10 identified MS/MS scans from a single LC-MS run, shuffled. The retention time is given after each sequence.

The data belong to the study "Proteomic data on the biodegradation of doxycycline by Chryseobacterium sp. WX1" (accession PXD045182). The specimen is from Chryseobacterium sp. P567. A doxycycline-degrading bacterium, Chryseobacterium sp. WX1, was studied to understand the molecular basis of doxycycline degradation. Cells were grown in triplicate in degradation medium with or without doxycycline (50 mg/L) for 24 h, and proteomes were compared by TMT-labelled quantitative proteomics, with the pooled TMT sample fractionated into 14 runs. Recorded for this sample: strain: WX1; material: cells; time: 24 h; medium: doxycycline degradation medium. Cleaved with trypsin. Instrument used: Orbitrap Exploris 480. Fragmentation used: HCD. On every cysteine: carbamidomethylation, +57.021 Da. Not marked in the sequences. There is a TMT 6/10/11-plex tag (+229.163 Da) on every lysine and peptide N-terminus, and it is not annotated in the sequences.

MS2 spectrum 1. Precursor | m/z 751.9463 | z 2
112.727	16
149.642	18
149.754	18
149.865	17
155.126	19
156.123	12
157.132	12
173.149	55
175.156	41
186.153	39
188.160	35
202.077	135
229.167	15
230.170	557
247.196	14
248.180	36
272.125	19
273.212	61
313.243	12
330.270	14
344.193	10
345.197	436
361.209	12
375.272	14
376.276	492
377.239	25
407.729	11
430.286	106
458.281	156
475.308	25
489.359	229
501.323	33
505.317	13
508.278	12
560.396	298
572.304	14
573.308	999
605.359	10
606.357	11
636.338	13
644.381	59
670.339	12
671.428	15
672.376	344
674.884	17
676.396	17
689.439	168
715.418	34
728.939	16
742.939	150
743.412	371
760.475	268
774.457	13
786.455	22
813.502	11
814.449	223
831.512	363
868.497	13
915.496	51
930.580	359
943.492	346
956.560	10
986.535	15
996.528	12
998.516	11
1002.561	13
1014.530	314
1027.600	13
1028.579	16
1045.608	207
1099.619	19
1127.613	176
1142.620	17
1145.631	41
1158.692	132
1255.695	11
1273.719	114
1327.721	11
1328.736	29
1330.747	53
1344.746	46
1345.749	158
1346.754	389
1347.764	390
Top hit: DIDVAAEALK, probability 99%
Explained peaks:
- whole tag, 230.170
- int. AAE, 272.125
- b1, 345.197
- y1, 376.276
- a2, 430.286
- b2, 458.281
- y2, 489.359
- y3, 560.396
- b3, 573.308
- a4, 644.381
- y4-18, 671.428
- b4, 672.376
- y4, 689.439
- a5, 715.418
- p-18(2+), 742.939
- b5, 743.412
- y5, 760.475
- a6, 786.455
- y6-18, 813.502
- b6, 814.449
- y6, 831.512
- a7, 915.496
- y7, 930.580
- b7, 943.492
- a8, 986.535
- b8, 1014.530
- y8-18, 1027.600
- y8-17, 1028.579
- y8, 1045.608
- a9, 1099.619
- b9, 1127.613
- y9, 1158.692
Elution time: 33.9 minutes

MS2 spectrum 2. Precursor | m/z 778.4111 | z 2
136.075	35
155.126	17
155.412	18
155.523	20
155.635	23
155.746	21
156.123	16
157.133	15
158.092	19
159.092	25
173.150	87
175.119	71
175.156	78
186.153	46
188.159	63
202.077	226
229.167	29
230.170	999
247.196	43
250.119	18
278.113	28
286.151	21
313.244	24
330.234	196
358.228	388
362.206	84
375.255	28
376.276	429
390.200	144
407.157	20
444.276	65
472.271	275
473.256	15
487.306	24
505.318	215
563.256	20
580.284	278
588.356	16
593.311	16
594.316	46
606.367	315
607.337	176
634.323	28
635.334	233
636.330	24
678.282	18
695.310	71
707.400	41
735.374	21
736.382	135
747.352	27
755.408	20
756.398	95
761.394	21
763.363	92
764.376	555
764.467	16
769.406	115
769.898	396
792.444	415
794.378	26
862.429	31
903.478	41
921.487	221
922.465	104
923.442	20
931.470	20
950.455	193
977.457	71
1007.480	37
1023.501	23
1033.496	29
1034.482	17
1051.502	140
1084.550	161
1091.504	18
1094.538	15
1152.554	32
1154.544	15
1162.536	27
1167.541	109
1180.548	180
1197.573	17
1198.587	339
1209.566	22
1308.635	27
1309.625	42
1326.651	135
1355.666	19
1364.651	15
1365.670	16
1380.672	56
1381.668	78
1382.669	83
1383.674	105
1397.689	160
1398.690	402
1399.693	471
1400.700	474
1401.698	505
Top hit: QNYEWTEK, probability 99%
Explained peaks:
- Y immonium, 136.075
- W immonium, 159.092
- whole tag, 230.170
- int. NY-28, 250.119
- int. NY, 278.113
- a1, 330.234
- b1, 358.228
- y1, 376.276
- int. NYE, 407.157
- a2, 444.276
- b2, 472.271
- y2-18, 487.306
- y2, 505.318
- y3-18, 588.356
- y3, 606.367
- a3, 607.337
- b3, 635.334
- a4, 736.382
- b4-17, 747.352
- b4, 764.376
- p-18(2+), 769.406
- p-17(2+), 769.898
- y4, 792.444
- y5-18, 903.478
- y5, 921.487
- a5, 922.465
- b5, 950.455
- b6-18, 1033.496
- b6-17, 1034.482
- b6, 1051.502
- y6, 1084.550
- a7, 1152.554
- b7-18, 1162.536
- b7, 1180.548
- y7, 1198.587
Elution time: 25.7 minutes

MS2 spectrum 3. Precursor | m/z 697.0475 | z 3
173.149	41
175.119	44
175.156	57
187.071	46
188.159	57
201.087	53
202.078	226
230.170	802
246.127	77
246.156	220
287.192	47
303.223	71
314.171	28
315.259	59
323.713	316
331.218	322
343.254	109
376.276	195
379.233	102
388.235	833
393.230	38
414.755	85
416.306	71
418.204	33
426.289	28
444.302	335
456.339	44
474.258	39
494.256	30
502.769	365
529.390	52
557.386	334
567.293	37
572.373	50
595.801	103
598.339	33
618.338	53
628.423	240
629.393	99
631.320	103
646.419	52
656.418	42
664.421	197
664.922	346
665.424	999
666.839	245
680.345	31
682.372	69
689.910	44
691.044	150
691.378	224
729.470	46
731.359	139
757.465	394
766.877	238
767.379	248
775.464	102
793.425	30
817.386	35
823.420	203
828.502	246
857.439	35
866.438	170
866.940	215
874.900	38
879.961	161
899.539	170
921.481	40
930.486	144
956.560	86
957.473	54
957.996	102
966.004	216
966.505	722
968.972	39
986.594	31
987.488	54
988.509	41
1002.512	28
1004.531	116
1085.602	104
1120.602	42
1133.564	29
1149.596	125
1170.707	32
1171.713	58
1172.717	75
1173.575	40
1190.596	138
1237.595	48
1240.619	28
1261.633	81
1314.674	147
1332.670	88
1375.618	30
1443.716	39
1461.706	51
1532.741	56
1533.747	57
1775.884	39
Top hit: TLLAEAAGEGGDEGGRK, probability 99%
Explained peaks:
- int. GE, 187.071
- int. AE, 201.087
- whole tag, 230.170
- a1, 303.223
- int. LAE, 314.171
- y4(2+), 323.713
- b1, 331.218
- y1, 376.276
- y5-18(2+), 379.233
- y5(2+), 388.235
- a2, 416.306
- b2-18, 426.289
- b2, 444.302
- y7(2+), 474.258
- y8-17(2+), 494.256
- y8(2+), 502.769
- a3, 529.390
- b3, 557.386
- y9(2+), 567.293
- y3-17, 572.373
- y10(2+), 595.801
- b4, 628.423
- y4-17, 629.393
- y11(2+), 631.320
- y4, 646.419
- y12(2+), 666.839
- p-18(3+), 691.044
- p-17(3+), 691.378
- a5, 729.470
- y13(2+), 731.359
- b5, 757.465
- y14(2+), 766.877
- y14(2+) isotope, 767.379
- y5, 775.464
- y15(2+), 823.420
- b6, 828.502
- b16(2+), 857.439
- y16(2+), 879.961
- b7, 899.539
- y7-17, 930.486
- b8, 956.560
- y8, 1004.531
- b9, 1085.602
- y9, 1133.564
- y10-17, 1173.575
- y10, 1190.596
- y11, 1261.633
- b12, 1314.674
- y12, 1332.670
- b13, 1443.716
- y13, 1461.706
- y14, 1532.741
- y14 isotope, 1533.747
Elution time: 26.6 minutes

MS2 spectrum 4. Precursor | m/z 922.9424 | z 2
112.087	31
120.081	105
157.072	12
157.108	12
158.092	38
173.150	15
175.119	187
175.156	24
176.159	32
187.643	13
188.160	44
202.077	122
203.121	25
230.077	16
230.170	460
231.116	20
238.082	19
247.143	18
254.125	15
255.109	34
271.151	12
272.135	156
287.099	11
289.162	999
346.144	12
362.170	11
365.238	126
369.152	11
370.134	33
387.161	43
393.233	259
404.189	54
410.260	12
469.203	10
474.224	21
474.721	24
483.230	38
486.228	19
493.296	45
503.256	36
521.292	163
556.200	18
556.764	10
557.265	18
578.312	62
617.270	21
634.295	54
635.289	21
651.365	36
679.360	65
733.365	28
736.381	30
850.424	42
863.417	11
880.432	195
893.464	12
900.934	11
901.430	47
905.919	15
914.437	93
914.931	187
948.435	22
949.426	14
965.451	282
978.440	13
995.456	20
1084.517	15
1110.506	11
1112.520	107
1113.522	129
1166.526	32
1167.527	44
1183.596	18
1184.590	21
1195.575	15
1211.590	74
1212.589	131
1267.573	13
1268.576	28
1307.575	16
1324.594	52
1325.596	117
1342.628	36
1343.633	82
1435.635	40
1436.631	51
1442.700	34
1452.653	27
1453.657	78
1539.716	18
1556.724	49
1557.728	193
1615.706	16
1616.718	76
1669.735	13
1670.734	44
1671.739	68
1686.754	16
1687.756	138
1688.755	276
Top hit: YQGTGNDFVMVDNR, probability 99%
Explained peaks:
- R-17 immonium, 112.087
- F immonium, 120.081
- y1-18, 157.108
- y1-17, 158.092
- y1, 175.119
- int. VM-28, 203.121
- int. ND, 230.077
- whole tag, 230.170
- int. VM, 231.116
- int. FV, 247.143
- y2-18, 271.151
- y2-17, 272.135
- int. GND, 287.099
- y2, 289.162
- int. MVD, 346.144
- int. DFV, 362.170
- a1, 365.238
- y3-17, 387.161
- b1, 393.233
- y3, 404.189
- y4-17, 486.228
- a2, 493.296
- y4, 503.256
- b2, 521.292
- b3, 578.312
- y5-17, 617.270
- y5, 634.295
- a4, 651.365
- b4, 679.360
- y6, 733.365
- b5, 736.381
- b6, 850.424
- y7, 880.432
- p-17(2+), 914.437
- p-17(2+) isotope, 914.931
- b7, 965.451
- y8-17, 978.440
- y8, 995.456
- b8, 1112.520
- b8 isotope, 1113.522
- y10, 1166.526
- y10 isotope, 1167.527
- a9, 1183.596
- a9 isotope, 1184.590
- b9, 1211.590
- y11, 1267.573
- y12-17, 1307.575
- y12, 1324.594
- b10-17, 1325.596
- b10, 1342.628
- y13-17, 1435.635
- y13-17 isotope, 1436.631
- y13, 1452.653
- b12, 1556.724
Elution time: 28.1 minutes

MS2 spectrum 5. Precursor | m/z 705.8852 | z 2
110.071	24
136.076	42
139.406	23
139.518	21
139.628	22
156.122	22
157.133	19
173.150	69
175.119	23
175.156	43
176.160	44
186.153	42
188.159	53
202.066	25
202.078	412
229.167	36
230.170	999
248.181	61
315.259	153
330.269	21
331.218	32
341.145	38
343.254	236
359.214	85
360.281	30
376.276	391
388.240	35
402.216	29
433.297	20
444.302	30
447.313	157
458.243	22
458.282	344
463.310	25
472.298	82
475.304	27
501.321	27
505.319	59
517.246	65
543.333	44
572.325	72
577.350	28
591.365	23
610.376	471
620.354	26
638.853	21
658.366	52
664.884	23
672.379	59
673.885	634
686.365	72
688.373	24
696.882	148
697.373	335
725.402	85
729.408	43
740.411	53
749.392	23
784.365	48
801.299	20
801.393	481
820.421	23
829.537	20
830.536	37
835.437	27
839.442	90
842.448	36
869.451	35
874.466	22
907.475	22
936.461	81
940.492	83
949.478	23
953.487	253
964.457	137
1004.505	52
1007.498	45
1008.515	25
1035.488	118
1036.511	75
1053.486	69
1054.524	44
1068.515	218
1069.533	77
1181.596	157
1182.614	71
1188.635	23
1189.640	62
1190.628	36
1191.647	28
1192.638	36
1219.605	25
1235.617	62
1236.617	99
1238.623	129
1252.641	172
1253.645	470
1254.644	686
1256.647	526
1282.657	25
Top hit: LDNNDYAK, probability 99%
Explained peaks:
- Y immonium, 136.076
- whole tag, 230.170
- a1, 315.259
- b1, 343.254
- y1, 376.276
- y2, 447.313
- b2, 458.282
- b3, 572.325
- y3, 610.376
- b4, 686.365
- p-18(2+), 696.882
- p-17(2+), 697.373
- y4, 725.402
- b5-17, 784.365
- b5, 801.393
- y5, 839.442
- y6-17, 936.461
- y6, 953.487
- b6, 964.457
- a7, 1007.498
- b7, 1035.488
- y7, 1068.515
Elution time: 21.7 minutes

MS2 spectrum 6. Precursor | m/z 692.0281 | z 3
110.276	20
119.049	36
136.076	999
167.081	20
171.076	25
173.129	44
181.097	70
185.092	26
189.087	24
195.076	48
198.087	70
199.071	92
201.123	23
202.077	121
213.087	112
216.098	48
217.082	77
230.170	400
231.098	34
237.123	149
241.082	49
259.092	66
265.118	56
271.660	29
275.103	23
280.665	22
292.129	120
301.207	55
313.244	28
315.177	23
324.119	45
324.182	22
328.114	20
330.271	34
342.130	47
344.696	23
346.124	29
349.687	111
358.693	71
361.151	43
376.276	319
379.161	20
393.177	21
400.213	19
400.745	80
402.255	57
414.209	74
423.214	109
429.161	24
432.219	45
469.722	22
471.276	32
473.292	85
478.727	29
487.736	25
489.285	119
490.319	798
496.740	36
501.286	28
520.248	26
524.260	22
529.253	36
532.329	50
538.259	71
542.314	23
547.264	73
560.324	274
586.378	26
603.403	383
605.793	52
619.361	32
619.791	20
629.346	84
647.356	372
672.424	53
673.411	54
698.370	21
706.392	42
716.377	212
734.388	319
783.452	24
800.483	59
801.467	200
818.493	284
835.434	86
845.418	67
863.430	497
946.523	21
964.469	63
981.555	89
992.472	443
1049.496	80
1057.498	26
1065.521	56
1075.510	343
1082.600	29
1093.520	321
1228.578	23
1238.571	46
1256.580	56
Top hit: ATSASSEETYQSLNK, probability 99%
Explained peaks:
- Y immonium, 136.076
- int. TS-18, 171.076
- int. SL-28, 173.129
- int. TS, 189.087
- int. QS-18, 198.087
- int. SE-18, 199.071
- int. SL, 201.123
- int. ET-18, 213.087
- int. QS, 216.098
- int. SE, 217.082
- whole tag, 230.170
- int. ET, 231.098
- int. TY-28, 237.123
- int. EE-18, 241.082
- int. EE, 259.092
- int. TY, 265.118
- int. YQ, 292.129
- b1, 301.207
- int. SEE-18, 328.114
- int. SEE, 346.124
- int. YQS-18, 361.151
- y1, 376.276
- int. YQS, 379.161
- int. TYQ, 393.177
- y5-18(2+), 400.745
- b2, 402.255
- b3-18, 471.276
- y2-17, 473.292
- b3, 489.285
- y2, 490.319
- a4, 532.329
- b4-18, 542.314
- b4, 560.324
- y3-17, 586.378
- y3, 603.403
- a5, 619.361
- b5-18, 629.346
- b5, 647.356
- y4-18, 672.424
- y4-17, 673.411
- a6, 706.392
- b6-18, 716.377
- b6, 734.388
- y5-18, 800.483
- y5-17, 801.467
- y5, 818.493
- a7, 835.434
- b7-18, 845.418
- b7, 863.430
- y6, 981.555
- b8, 992.472
- a9, 1065.521
- b9-18, 1075.510
- y7, 1082.600
- b9, 1093.520
- b10-18, 1238.571
- b10, 1256.580
Elution time: 22.4 minutes

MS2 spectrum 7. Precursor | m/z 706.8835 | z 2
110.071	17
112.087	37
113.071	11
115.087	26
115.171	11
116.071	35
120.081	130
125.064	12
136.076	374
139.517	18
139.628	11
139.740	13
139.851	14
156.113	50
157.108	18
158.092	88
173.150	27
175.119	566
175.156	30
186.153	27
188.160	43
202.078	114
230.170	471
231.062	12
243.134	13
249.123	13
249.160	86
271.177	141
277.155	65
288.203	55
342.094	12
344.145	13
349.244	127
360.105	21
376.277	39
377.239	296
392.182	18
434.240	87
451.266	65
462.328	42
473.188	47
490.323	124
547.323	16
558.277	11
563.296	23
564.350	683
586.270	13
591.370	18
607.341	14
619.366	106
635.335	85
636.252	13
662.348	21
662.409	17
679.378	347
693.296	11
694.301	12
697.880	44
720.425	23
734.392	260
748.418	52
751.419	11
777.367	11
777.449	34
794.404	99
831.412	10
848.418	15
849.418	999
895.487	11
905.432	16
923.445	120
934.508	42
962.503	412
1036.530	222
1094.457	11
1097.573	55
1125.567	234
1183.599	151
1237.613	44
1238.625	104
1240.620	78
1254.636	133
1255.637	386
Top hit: FIEDDIYLR, probability 99%
Explained peaks:
- R-17 immonium, 112.087
- F immonium, 120.081
- Y immonium, 136.076
- y1-18, 157.108
- y1-17, 158.092
- y1, 175.119
- whole tag, 230.170
- int. DD, 231.062
- int. IE, 243.134
- int. IY-28, 249.160
- y2-17, 271.177
- int. IY, 277.155
- y2, 288.203
- int. EDD-18, 342.094
- int. DDI, 344.145
- a1, 349.244
- int. EDD, 360.105
- b1, 377.239
- int. DIY, 392.182
- y3-17, 434.240
- y3, 451.266
- a2, 462.328
- int. IEDD, 473.188
- b2, 490.323
- y4-17, 547.323
- y4, 564.350
- a3, 591.370
- b3, 619.366
- y5-17, 662.348
- y5, 679.378
- p-18(2+), 697.880
- b4, 734.392
- y6, 794.404
- b5-18, 831.412
- b5, 849.418
- y7-18, 905.432
- y7, 923.445
- a6, 934.508
- b6, 962.503
- y8, 1036.530
- a7, 1097.573
- b7, 1125.567
Elution time: 36.4 minutes

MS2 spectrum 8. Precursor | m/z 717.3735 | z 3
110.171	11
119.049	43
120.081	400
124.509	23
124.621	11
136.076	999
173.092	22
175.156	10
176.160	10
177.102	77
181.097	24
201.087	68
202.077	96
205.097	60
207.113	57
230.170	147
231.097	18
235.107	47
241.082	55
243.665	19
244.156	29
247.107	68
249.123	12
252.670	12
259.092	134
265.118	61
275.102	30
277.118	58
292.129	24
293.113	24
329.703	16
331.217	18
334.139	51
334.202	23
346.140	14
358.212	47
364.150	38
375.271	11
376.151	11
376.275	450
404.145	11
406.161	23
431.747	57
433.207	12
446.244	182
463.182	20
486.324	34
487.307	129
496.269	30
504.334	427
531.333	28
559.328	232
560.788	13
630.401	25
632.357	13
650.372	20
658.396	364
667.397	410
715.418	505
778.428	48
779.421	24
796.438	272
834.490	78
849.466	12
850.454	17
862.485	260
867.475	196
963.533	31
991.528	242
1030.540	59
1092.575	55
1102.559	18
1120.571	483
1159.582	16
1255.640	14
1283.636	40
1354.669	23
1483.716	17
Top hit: TDIVGFEEYAEYQK, probability 99%
Explained peaks:
- F immonium, 120.081
- Y immonium, 136.076
- int. AE-28, 173.092
- int. GF-28, 177.102
- int. AE, 201.087
- int. GF, 205.097
- int. YA-28, 207.113
- whole tag, 230.170
- int. EE-28, 231.097
- int. YA, 235.107
- int. EE-18, 241.082
- y2-17(2+), 244.156
- int. FE-28, 249.123
- y2(2+), 252.670
- int. EE, 259.092
- int. EY-28, 265.118
- int. EY-18, 275.102
- int. FE, 277.118
- int. YQ, 292.129
- int. EY, 293.113
- b1, 331.217
- int. GFE, 334.139
- y3(2+), 334.202
- int. EYA-18, 346.140
- int. EYA, 364.150
- y1, 376.275
- int. FEE, 406.161
- int. VGFE, 433.207
- b2, 446.244
- int. GFEE, 463.182
- y2-18, 486.324
- y2-17, 487.307
- y2, 504.334
- a3, 531.333
- b3, 559.328
- a4, 630.401
- y3-17, 650.372
- b4, 658.396
- y3, 667.397
- b5, 715.418
- y4-18, 778.428
- y4, 796.438
- a6, 834.490
- y5-18, 849.466
- y5-17, 850.454
- b6, 862.485
- y5, 867.475
- a7, 963.533
- b7, 991.528
- y6, 1030.540
- a8, 1092.575
- b8-18, 1102.559
- b8, 1120.571
- y7, 1159.582
- a9, 1255.640
- b9, 1283.636
- b10, 1354.669
- b11, 1483.716
Elution time: 37.3 minutes

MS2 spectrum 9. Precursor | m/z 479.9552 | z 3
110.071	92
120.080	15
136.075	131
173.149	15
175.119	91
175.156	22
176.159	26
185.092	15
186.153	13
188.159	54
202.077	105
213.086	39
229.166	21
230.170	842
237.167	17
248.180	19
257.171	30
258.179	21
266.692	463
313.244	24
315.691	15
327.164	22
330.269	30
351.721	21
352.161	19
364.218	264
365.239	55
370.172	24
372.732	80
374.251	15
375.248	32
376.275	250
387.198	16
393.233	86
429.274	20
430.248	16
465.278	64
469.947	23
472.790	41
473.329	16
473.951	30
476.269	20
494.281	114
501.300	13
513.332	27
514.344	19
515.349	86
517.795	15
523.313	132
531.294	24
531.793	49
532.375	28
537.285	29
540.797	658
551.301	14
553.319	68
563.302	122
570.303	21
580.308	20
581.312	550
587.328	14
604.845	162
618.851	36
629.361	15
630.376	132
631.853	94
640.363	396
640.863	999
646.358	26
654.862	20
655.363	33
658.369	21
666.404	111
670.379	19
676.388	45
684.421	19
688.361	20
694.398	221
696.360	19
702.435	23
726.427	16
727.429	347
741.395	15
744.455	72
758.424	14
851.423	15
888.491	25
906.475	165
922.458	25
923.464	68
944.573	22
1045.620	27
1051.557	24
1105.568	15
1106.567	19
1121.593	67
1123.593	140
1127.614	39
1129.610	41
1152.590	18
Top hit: YTSIPDRK, probability 98%
Explained peaks:
- Y immonium, 136.075
- int. PD-28, 185.092
- int. PD, 213.086
- whole tag, 230.170
- y2-17(2+), 258.179
- y2(2+), 266.692
- y3-17(2+), 315.691
- y4-17(2+), 364.218
- a1, 365.239
- y4(2+), 372.732
- y1, 376.275
- b1, 393.233
- y5(2+), 429.274
- y6(2+), 472.790
- p-18(3+), 473.951
- b2-18, 476.269
- b2, 494.281
- y2-17, 515.349
- y7(2+), 523.313
- b7(2+), 531.793
- y2, 532.375
- a3, 553.319
- b3-18, 563.302
- b3, 581.312
- y3-17, 630.376
- a4, 666.404
- b4-18, 676.388
- b4, 694.398
- y4-17, 727.429
- y4, 744.455
- b6, 906.475
- y6, 944.573
- y7, 1045.620
Elution time: 20.2 minutes

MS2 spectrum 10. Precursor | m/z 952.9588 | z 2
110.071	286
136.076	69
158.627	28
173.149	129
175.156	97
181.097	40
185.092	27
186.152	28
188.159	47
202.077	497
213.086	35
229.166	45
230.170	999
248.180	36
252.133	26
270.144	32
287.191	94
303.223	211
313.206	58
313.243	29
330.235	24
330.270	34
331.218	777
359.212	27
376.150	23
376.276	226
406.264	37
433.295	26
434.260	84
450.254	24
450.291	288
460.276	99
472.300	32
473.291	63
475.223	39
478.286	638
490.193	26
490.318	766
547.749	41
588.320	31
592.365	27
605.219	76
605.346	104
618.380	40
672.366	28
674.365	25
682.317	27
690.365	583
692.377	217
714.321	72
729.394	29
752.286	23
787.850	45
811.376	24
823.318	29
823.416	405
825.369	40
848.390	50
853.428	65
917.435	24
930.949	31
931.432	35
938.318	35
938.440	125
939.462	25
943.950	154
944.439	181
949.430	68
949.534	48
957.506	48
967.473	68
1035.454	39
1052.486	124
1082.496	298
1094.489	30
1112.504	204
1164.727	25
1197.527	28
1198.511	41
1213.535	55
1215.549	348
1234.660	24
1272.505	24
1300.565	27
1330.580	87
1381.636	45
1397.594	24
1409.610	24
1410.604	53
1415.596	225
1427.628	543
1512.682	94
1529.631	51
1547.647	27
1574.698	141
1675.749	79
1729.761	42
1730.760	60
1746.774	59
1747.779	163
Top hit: TFPDYNDMSDNK, probability 99%
Explained peaks:
- Y immonium, 136.076
- int. PD-28, 185.092
- int. PD, 213.086
- whole tag, 230.170
- a1, 303.223
- b1, 331.218
- int. PDY, 376.150
- y1, 376.276
- a2, 450.291
- b2-18, 460.276
- y2-17, 473.291
- b2, 478.286
- int. PDYN, 490.193
- y2, 490.318
- y3-17, 588.320
- int. PDYND, 605.219
- y3, 605.346
- y4-18, 674.365
- b4, 690.365
- y4, 692.377
- y10(2+), 714.321
- y11(2+), 787.850
- y5, 823.416
- b5, 853.428
- y6, 938.440
- p-18(2+), 943.950
- p-17(2+), 944.439
- b6, 967.473
- y7-17, 1035.454
- y7, 1052.486
- b7, 1082.496
- b8, 1213.535
- y8, 1215.549
- b9, 1300.565
- y9, 1330.580
- b10-18, 1397.594
- y10-18, 1409.610
- y10-17, 1410.604
- b10, 1415.596
- y10, 1427.628
- b11, 1529.631
- y11, 1574.698
Elution time: 29.6 minutes